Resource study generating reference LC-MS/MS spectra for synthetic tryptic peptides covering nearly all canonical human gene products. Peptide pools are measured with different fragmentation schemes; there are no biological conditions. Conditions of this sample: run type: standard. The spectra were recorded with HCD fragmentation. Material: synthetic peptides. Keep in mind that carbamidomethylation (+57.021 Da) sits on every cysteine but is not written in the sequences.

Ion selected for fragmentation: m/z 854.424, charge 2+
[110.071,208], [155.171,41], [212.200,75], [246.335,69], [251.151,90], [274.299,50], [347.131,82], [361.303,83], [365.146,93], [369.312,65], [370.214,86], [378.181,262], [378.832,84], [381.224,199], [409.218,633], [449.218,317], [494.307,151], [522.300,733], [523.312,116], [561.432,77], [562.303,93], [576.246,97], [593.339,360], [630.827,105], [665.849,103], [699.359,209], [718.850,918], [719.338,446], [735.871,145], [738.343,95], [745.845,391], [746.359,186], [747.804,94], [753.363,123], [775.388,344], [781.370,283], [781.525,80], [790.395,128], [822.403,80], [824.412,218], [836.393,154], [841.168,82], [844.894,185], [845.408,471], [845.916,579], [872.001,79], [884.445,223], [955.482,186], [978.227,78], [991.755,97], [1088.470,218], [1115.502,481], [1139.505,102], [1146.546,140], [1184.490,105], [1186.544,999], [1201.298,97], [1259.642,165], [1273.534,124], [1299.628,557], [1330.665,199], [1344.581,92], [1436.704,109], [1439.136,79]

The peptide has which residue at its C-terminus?
K, lysine.

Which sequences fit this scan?
SALHLACAGQHLACAK (0.99)

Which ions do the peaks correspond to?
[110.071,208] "immonium H", [155.171,41] "n/a", [212.200,75] "n/a", [246.335,69] "n/a", [251.151,90] "int(LH)", [274.299,50] "n/a", [347.131,82] "n/a", [361.303,83] "n/a", [365.146,93] "n/a", [369.312,65] "n/a", [370.214,86] "n/a", [378.181,262] "y(3)", [378.832,84] "n/a", [381.224,199] "a(4)", [409.218,633] "b(4)", [449.218,317] "y(4)", [494.307,151] "a(5)", [522.300,733] "b(5)", [523.312,116] "n/a", [561.432,77] "n/a", [562.303,93] "y(5)", [576.246,97] "n/a", [593.339,360] "b(6)", [630.827,105] "n/a", [665.849,103] "b(13)^2", [699.359,209] "y(6)", [718.850,918] "y(13)^2", [719.338,446] "n/a", [735.871,145] "n/a", [738.343,95] "n/a", [745.845,391] "b(14)^2", [746.359,186] "n/a", [747.804,94] "n/a", [753.363,123] "b(7)", [775.388,344] "y(14)^2", [781.370,283] "b(15)^2", [781.525,80] "n/a", [790.395,128] "n/a", [822.403,80] "n/a", [824.412,218] "b(8)", [836.393,154] "n/a", [841.168,82] "n/a", [844.894,185] "n/a", [845.408,471] "prec-H2O^2", [845.916,579] "prec-NH3^2", [872.001,79] "n/a", [884.445,223] "y(8)", [955.482,186] "y(9)", [978.227,78] "n/a", [991.755,97] "n/a", [1088.470,218] "n/a", [1115.502,481] "y(10)", [1139.505,102] "n/a", [1146.546,140] "b(11)", [1184.490,105] "n/a", [1186.544,999] "y(11)", [1201.298,97] "n/a", [1259.642,165] "b(12)", [1273.534,124] "n/a", [1299.628,557] "y(12)", [1330.665,199] "b(13)", [1344.581,92] "n/a", [1436.704,109] "y(13)", [1439.136,79] "n/a"

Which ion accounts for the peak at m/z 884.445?
The signal at m/z 884.445 is annotated y(8): the last 8 residues (GQHLACAK), charge 1+.

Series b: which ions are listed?
b4, b5, b6, b7, b8, b11, b12, b13, b14 and b15.

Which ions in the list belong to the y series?
y3, y4, y5, y6, y8, y9, y10, y11, y12, y13 and y14.

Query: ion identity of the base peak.
m/z 1186.544 = y(11); the last 11 residues (ACAGQHLACAK), charge 1+.